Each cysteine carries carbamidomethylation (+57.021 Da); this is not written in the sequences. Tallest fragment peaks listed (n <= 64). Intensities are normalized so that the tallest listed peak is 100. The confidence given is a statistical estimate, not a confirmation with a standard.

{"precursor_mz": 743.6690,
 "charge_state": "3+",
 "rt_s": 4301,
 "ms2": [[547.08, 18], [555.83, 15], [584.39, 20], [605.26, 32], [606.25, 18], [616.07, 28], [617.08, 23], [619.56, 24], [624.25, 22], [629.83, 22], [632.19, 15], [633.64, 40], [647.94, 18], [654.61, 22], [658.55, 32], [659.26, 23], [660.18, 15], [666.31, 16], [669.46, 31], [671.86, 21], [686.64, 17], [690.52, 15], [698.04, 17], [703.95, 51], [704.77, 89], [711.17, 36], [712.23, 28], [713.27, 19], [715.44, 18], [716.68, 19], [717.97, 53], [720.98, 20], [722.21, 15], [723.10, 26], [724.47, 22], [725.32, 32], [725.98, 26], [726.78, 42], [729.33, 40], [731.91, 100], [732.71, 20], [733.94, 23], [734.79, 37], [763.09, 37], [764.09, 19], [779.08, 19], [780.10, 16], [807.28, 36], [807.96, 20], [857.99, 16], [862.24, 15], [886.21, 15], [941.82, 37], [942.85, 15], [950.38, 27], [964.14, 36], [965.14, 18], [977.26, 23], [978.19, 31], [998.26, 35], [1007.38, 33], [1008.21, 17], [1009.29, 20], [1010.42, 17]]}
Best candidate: SQPM(+15.99)GVYSTLWEADDWATR - 90%
Mods: oxidation on M4
Theoretical neutral mass: 2227.9844 Da
Cleavages seen: 6 of 18
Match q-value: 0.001
Fragment assignments: 633.64 = b11^2+, 763.09 = y6, 941.82 = b16^2+, 807.28 = y13^2+, 1007.38 = y17^2+, 725.98 = y12^2+, 733.94 = b13^2+, 764.09 = y6 13C

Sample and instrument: The proteins had been digested by trypsin. The spectra were recorded with CID fragmentation. Fragment masses are of low resolution, good to about 0.5 m/z.